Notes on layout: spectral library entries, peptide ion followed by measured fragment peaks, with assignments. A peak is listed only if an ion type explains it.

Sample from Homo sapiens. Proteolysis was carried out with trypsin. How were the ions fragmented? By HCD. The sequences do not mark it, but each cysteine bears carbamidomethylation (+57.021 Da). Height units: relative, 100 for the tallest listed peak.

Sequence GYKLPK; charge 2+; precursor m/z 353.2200
<pre>
(129.1021,67) y1-H2O
(130.0862,12) y1-NH3
(136.0755,55) Y immonium
(147.1125,23) y1
(183.1492,3) int LP-CO
(193.0968,100) a2
(211.1434,4) int LP
(221.0914,8) b2
(226.1545,26) y2-H2O
(227.1386,5) y2-NH3
(234.6625,6) y4-NH3++
(242.1862,3) int KL
(243.1745,4) y4++
(244.1650,92) y2
(292.1649,4) int YK
(316.1939,2) y5-NH3++
(324.7067,15) y5++
(331.1762,2) b3-H2O
(339.2390,5) y3-H2O
(344.7049,3) parent-NH3++
(349.1870,7) b3
(357.2487,28) y3
(405.2493,2) int YKL
(434.2742,2) a4
(444.2597,19) b4-H2O
(462.2699,31) b4
(467.3332,7) y4-H2O
(485.3436,41) y4
(559.3247,4) b5
(648.4071,2) y5
</pre>
Est. probability: 90%